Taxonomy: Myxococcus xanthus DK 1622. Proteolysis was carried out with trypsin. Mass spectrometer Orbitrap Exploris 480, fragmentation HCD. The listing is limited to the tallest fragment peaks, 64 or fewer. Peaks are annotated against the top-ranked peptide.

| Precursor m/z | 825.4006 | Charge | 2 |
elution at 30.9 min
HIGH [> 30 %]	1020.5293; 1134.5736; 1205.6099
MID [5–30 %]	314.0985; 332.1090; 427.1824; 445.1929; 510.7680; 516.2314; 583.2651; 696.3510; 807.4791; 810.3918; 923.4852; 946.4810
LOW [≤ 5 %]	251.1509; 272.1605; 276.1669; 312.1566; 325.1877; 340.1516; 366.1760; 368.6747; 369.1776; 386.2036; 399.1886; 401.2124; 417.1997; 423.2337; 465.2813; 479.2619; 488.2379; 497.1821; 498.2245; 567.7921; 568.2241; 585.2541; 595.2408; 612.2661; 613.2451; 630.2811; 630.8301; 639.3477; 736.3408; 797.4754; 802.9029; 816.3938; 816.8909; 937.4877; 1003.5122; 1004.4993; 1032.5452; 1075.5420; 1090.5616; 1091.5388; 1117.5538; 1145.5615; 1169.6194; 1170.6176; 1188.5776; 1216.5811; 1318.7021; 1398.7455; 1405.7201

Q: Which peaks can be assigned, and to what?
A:
mz,ion
276.1669,y_2
423.2337,y_3
583.2651,y_4
696.3510,y_5
810.3918,y_6
923.4852,y_7
1020.5293,y_8
510.7680,y_8^2
1134.5736,y_9
567.7921,y_9^2
1205.6099,y_10
1318.7021,y_11
1405.7201,y_12
332.1090,b_3
445.1929,b_4
516.2314,b_5
1003.5122,y_8-NH3
1117.5538,y_9-NH3
1188.5776,y_10-NH3
314.0985,b_3-H2O
427.1824,b_4-H2O
498.2245,b_5-H2O
612.2661,b_6-H2O
613.2451,b_6-NH3
417.1997,a_4
488.2379,a_5
816.3938,precursor-H2O^2
816.8909,precursor-NH3^2
272.1605,int SLA
325.1877,int NPI
386.2036,int SLAN

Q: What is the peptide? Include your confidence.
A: DESLANPINIC[Carbamidomethyl]FTR
How sure: 99%